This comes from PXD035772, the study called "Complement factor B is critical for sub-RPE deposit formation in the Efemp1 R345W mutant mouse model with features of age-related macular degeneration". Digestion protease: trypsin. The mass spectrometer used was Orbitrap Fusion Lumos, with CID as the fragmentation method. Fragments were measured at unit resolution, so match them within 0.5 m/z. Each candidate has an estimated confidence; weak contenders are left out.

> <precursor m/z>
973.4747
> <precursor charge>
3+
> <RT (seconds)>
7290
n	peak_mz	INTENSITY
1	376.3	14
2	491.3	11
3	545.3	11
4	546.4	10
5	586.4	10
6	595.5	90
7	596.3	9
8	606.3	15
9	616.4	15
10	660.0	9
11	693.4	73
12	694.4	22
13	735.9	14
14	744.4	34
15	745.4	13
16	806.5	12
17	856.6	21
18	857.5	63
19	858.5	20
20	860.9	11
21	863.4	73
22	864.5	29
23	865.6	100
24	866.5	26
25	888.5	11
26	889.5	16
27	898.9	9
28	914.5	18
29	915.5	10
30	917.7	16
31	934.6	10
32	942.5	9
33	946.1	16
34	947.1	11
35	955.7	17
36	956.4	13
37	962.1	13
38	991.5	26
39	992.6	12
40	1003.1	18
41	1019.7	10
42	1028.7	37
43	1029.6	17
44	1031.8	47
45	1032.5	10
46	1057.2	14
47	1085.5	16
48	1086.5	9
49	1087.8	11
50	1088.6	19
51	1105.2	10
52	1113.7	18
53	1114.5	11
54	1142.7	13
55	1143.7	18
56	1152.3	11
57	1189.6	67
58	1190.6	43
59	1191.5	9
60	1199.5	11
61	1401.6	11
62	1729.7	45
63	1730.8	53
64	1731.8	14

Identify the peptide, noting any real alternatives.
[TMT6plex]-SDLAQLGGGGGGGDDNEPTGAGISDDK[TMT6plex] (confidence 99%)

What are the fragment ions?
376.3 is y1, 491.3 is y2, 545.3 is b3, 595.5 is y10++, 606.3 is y3, 616.4 is b4, 660.0 is y11++, 693.4 is y4, 694.4 is y4 isotope, 744.4 is b5, 745.4 is b5 isotope, 806.5 is y5, 856.6 is b17-H2O++, 857.5 is b6, 858.5 is b6 isotope, 860.9 is y15++, 863.4 is y6, 864.5 is y6 isotope, 865.6 is b17++, 914.5 is b7, 915.5 is b7 isotope, 917.7 is y17++, 934.6 is y7, 946.1 is y18++, 955.7 is b19-H2O++, 991.5 is y8, 992.6 is y8 isotope, 1003.1 is y20++, 1019.7 is b21-H2O++, 1028.7 is b21++, 1031.8 is y21++, 1057.2 is b22++, 1085.5 is b10, 1086.5 is b10 isotope, 1113.7 is b23++, 1142.7 is b11, 1152.3 is y23++, 1189.6 is y10, 1190.6 is y10 isotope, 1199.5 is b12, 1729.7 is b17, 1730.8 is b17 isotope

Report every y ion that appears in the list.
y1, y2, y3, y4, y5, y6, y7, y8, y10, y11, y15, y17, y18, y20, y21 and y23.

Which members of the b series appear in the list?
b3, b4, b5, b6, b7, b10, b11, b12, b17, b21, b22 and b23.